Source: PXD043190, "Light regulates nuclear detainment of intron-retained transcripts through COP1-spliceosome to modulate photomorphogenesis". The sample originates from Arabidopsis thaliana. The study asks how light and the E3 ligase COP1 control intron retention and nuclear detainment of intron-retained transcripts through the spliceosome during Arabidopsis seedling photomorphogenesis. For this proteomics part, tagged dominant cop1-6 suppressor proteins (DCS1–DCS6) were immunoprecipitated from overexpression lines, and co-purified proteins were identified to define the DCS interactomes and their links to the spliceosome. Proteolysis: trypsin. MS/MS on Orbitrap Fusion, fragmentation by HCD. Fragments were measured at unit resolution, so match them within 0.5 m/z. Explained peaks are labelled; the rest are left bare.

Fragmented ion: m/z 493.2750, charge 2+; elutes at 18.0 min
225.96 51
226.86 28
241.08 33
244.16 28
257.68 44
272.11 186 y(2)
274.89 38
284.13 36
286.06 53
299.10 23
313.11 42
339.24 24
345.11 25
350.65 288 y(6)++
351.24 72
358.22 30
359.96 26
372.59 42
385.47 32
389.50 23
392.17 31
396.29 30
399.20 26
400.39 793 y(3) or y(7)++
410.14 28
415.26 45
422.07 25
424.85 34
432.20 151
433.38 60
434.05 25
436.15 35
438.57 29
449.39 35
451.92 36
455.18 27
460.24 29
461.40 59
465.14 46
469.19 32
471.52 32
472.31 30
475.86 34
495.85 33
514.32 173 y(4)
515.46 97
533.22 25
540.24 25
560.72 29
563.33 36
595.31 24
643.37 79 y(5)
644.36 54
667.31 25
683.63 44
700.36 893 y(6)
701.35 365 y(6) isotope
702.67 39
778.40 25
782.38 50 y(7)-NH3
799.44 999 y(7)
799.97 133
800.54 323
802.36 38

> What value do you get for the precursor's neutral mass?
Neutral mass: 984.535 Da; formula: (m/z − 1.00728) × 2.

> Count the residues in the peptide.
Peptide length = 9 residues.

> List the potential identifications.
SVVGENKPR
Confidence in the match: 0.99

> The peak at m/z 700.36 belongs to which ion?
m/z 700.36 = y(6); the last 6 residues (GENKPR), charge 1+.